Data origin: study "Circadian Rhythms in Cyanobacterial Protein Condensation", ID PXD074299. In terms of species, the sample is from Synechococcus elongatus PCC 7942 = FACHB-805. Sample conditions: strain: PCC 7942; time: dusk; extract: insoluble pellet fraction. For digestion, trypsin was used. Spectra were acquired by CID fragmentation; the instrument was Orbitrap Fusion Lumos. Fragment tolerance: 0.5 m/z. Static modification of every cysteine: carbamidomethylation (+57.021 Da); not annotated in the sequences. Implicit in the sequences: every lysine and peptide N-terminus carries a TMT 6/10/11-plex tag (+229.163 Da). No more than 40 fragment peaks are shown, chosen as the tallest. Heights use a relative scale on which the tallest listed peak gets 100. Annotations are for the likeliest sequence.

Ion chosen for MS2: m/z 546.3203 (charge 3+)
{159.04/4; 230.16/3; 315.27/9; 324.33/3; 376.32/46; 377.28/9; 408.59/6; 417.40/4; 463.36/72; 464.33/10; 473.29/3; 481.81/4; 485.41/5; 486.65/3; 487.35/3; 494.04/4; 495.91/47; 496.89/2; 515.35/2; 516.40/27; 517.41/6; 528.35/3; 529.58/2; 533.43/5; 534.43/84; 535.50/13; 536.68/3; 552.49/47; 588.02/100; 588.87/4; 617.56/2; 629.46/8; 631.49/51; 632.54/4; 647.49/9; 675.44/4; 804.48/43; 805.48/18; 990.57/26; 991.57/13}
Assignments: {"y1": 376.32, "y2": 463.36, "y3": 534.43, "y4": 647.49, "y4++": 324.33, "y5++": 417.40, "y6++": 481.81, "b4": 675.44, "b5": 804.48, "b6": 990.57, "b6++": 495.91, "b7++": 552.49, "b8++": 588.02, "b9++": 631.49, "y3-H2O": 516.40, "y4-H2O": 629.46, "a1": 315.27, "immonium W": 159.04, "y1 iso1": 377.28, "y2 iso1": 464.33, "y3 iso1": 535.50, "b5 iso1": 805.48, "b6 iso1": 991.57}
Call: LFNAEWLASK [0.99]
Elemental formula: C72[13C]8H123N15[15N]2O19
Calculated mass: 1635.9390 Da
Precursor mass error: +0.0 ppm
Intensity explained: 91%
Cleavages seen: 6 of 9
Protein match: cysteine synthase (Synpcc7942_0171, Q31RW6)
Position in protein: 354-363
Residues the ladder does not order: L1-A4